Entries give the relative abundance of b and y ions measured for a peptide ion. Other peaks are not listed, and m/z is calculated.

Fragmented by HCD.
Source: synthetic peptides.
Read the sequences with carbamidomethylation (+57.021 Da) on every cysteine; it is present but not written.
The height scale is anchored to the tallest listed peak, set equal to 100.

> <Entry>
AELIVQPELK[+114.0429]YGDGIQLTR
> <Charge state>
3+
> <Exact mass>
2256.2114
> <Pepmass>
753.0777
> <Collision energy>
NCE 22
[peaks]
802.426, 100.00 (y13++); 915.989, 56.98 (y15++); 314.171, 38.99 (b3); 866.455, 26.00 (y14++); 972.531, 26.00 (y16++); 201.087, 24.00 (b2); 427.255, 23.00 (b4); 1029.073, 18.99 (y17++); 859.463, 14.00 (y8); 526.324, 12.00 (b5);
654.382, 10.00 (b6); 1022.527, 10.00 (y9); 517.309, 6.00 (y4); 687.415, 6.00 (y6); 632.836, 5.00 (y10++); 753.899, 5.00 (y12++); 689.378, 4.00 (y11++); 276.167, 3.00 (y2); 1603.844, 3.00 (y13); 175.119, 2.00 (y1);
389.251, 2.00 (y3); 511.767, 2.00 (y9++); 618.353, 2.00 (b10++); 1264.664, 2.00 (y10); 880.477, 1.00 (b8); 993.562, 1.00 (b9)

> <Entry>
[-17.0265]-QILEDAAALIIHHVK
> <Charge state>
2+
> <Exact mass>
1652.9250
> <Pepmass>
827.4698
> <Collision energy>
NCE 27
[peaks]
930.588, 100.00 (y8); 653.314, 91.02 (b6); 724.351, 81.98 (b7); 633.383, 75.00 (y5); 746.467, 74.02 (y6); 1001.625, 72.02 (y9); 795.388, 71.00 (b8); 859.551, 70.02 (y7); 582.277, 68.99 (b5); 520.299, 56.01 (y4);
536.835, 54.00 (y10++); 338.207, 52.98 (b3); 383.240, 42.99 (y3); 1187.690, 37.99 (y11); 754.417, 36.01 (b14++); 908.472, 36.01 (b9); 658.870, 35.01 (y12++); 715.412, 35.01 (y13++); 594.348, 30.00 (y11++); 1072.663, 30.00 (y10);
467.250, 22.00 (b4); 246.181, 18.99 (y2); 147.113, 15.00 (y1); 1271.699, 14.00 (b12); 1021.556, 13.00 (b10); 704.883, 11.00 (b13++); 1316.732, 10.00 (y12); 1408.758, 9.00 (b13); 1507.827, 9.00 (b14); 501.316, 6.00 (y9++)

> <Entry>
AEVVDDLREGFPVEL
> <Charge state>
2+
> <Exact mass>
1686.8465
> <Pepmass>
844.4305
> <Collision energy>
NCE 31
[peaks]
1231.595, 100.00 (b11); 201.087, 66.99 (b2); 457.266, 60.99 (y4); 300.155, 48.00 (b3); 1289.637, 31.01 (y11); 1427.717, 21.00 (b13); 1388.706, 20.00 (y12); 1084.527, 18.01 (b10); 261.145, 16.00 (y2); 1059.583, 14.00 (y9);
946.499, 11.00 (y8); 1174.610, 11.00 (y10); 898.463, 10.00 (b8); 132.102, 7.00 (y1); 399.224, 7.00 (b4); 604.334, 6.00 (y5); 664.828, 6.00 (b12++); 1487.774, 6.00 (y13); 1027.505, 5.00 (b9); 542.767, 4.00 (b10++);
616.301, 4.00 (b11++); 360.213, 3.00 (y3); 514.251, 2.00 (b5); 1556.759, 1.00 (b14)

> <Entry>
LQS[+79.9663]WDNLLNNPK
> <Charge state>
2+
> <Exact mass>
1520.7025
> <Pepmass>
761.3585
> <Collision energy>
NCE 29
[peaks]
242.150, 100.00 (b2); 927.489, 98.00 (y8); 244.166, 95.02 (y2); 1280.567, 93.99 (y10); 1113.569, 85.99 (y9); 585.336, 74.02 (y5); 812.462, 56.01 (y7); 472.251, 49.00 (y4); 358.208, 36.01 (y3); 698.420, 33.01 (y6);
409.148, 23.00 (b3); 147.113, 18.01 (y1)

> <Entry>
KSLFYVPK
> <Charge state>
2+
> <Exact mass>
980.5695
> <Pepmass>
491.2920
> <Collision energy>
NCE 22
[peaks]
853.482, 100.00 (y7); 244.166, 73.00 (y2); 738.419, 54.98 (b6); 766.450, 23.00 (y6); 653.366, 12.00 (y5); 835.471, 10.00 (b7); 639.350, 8.00 (b5); 216.134, 7.00 (b2); 343.234, 7.00 (y3); 147.113, 6.00 (y1);
506.297, 6.00 (y4); 329.218, 3.00 (b3); 476.287, 3.00 (b4)

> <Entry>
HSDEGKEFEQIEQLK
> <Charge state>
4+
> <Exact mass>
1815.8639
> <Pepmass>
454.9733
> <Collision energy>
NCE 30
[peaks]
517.298, 100.00 (y4); 783.327, 66.99 (b7); 630.382, 62.99 (y5); 465.701, 56.98 (b8++); 530.223, 54.00 (b9++); 392.167, 47.00 (b7++); 260.197, 26.00 (y2); 147.113, 24.00 (y1); 930.395, 24.00 (b8); 594.252, 21.00 (b10++);
388.255, 18.01 (y3); 758.441, 11.00 (y6); 654.284, 10.00 (b6); 1059.438, 9.00 (b9); 327.646, 5.00 (b6++); 315.695, 4.00 (y5++); 225.098, 2.00 (b2); 340.125, 2.00 (b3); 469.168, 2.00 (b4); 1187.496, 2.00 (b10)

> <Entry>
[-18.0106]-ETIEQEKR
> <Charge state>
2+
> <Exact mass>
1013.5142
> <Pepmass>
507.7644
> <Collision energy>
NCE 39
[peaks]
689.358, 100.00 (y5); 560.315, 81.01 (y4); 175.119, 77.98 (y1); 303.214, 52.98 (y2); 432.257, 50.00 (y3); 345.182, 13.00 (y5++); 401.725, 13.00 (y6++); 326.171, 11.00 (b3); 802.442, 11.00 (y6); 213.087, 9.00 (b2);
455.214, 7.00 (b4); 280.661, 3.00 (y4++); 452.248, 2.00 (y7++); 712.315, 1.00 (b6)

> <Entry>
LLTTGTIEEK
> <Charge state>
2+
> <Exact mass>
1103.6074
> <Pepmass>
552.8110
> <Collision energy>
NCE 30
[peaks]
878.447, 100.00 (y8); 227.175, 42.99 (b2); 676.351, 27.00 (y6); 777.399, 24.00 (y7); 991.531, 14.00 (y9); 405.198, 10.00 (y3); 147.113, 8.00 (y1); 276.155, 6.00 (y2); 328.223, 5.00 (b3); 619.330, 5.00 (y5);
518.282, 4.00 (y4); 439.727, 3.00 (y8++)

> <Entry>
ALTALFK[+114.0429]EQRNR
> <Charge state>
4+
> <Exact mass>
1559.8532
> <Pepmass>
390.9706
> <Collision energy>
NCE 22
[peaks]
602.831, 100.00 (y8++); 546.289, 54.00 (y7++); 638.349, 37.01 (y9++); 459.585, 34.01 (y10+++); 472.755, 23.00 (y6++); 185.128, 15.00 (b2); 402.223, 14.00 (y8+++); 688.873, 10.00 (y10++); 364.528, 6.00 (y7+++); 286.176, 5.00 (b3);
287.164, 5.00 (y4++); 351.686, 5.00 (y5++); 425.902, 4.00 (y9+++); 497.279, 4.00 (y11+++); 357.213, 3.00 (b4)

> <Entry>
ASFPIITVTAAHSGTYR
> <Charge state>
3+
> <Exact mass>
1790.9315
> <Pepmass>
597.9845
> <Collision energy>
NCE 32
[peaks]
638.836, 100.00 (y12++); 582.294, 64.01 (y11++); 963.464, 58.98 (y9); 583.283, 45.00 (y5); 720.342, 37.01 (y6); 743.904, 35.01 (y14++); 791.379, 34.01 (y7); 1163.580, 33.01 (y11); 482.236, 30.00 (y9++); 862.417, 29.00 (y8);
695.378, 24.00 (y13++); 531.770, 22.00 (y10++); 1062.533, 21.00 (y10); 1276.664, 14.00 (y12); 360.675, 11.00 (y6++); 159.076, 9.00 (b2); 175.119, 8.00 (y1); 431.712, 8.00 (y8++); 396.193, 5.00 (y7++); 403.198, 3.00 (b4);
817.438, 3.00 (y15++); 306.145, 2.00 (b3); 338.182, 2.00 (y2); 439.230, 2.00 (y3); 1389.749, 2.00 (y13)

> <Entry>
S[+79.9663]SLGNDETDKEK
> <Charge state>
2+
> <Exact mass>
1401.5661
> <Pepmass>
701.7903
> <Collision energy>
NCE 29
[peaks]
1035.459, 100.00 (y9); 574.775, 64.01 (y10++); 864.395, 38.99 (y7); 749.368, 36.01 (y6); 276.155, 34.01 (y2); 404.250, 34.01 (y3); 147.113, 29.00 (y1); 978.437, 28.00 (y8); 518.233, 18.01 (y9++); 620.325, 16.00 (y5);
1127.425, 16.00 (b10)

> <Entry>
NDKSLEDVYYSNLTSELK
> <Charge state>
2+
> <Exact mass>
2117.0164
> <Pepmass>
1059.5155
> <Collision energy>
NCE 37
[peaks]
260.197, 100.00 (y2); 445.204, 99.02 (b4); 577.319, 87.01 (y5); 476.271, 70.02 (y4); 147.113, 56.01 (y1); 358.172, 56.01 (b3); 891.478, 52.00 (y8); 1217.605, 47.00 (y10); 690.403, 37.99 (y6); 1054.542, 36.01 (y9);
230.077, 31.01 (b2); 804.446, 28.00 (y7); 901.426, 25.00 (b8); 687.331, 22.00 (b6); 1316.673, 22.00 (y11); 558.288, 18.99 (b5); 614.280, 13.00 (b10++); 389.239, 12.00 (y3); 1431.700, 10.00 (y12); 1064.490, 8.00 (b9);
1560.743, 8.00 (y13)

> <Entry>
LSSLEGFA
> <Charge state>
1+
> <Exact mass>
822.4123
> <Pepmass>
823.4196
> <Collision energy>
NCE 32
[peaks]
201.123, 100.00 (b2); 237.123, 55.81 (y2); 288.155, 55.81 (b3); 423.187, 25.59 (y4); 294.145, 23.25 (y3); 530.282, 23.25 (b5); 401.239, 20.94 (b4); 587.304, 20.94 (b6); 536.271, 11.63 (y5); 734.372, 11.63 (b7)